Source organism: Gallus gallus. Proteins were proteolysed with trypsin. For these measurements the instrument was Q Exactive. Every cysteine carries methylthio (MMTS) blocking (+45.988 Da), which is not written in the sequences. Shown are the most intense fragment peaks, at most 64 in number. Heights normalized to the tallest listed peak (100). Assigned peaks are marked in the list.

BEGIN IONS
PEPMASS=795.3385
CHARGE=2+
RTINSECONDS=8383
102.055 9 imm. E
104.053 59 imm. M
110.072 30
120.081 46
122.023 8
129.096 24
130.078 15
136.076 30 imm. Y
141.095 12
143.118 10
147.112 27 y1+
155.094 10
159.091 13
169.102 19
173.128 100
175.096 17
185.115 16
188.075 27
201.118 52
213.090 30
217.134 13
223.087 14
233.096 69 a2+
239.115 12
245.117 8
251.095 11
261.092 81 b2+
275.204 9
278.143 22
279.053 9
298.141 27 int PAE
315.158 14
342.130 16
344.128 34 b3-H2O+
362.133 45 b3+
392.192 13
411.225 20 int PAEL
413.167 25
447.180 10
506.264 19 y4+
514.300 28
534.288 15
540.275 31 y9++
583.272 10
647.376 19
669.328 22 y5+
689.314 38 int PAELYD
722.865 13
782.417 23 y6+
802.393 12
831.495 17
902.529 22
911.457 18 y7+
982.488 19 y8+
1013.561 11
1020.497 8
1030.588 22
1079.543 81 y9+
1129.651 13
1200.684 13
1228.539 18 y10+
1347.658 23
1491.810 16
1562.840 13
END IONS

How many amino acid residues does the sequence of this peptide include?
It has 13 residues.

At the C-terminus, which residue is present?
Lysine (K).

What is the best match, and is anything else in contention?
1. METCPAELYDIMK | secure

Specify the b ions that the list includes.
b2 and b3.

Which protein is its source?
Tyrosine-protein kinase (LYN, A0A8V0XKJ7), residues 500 to 512.

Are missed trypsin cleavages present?
There are none.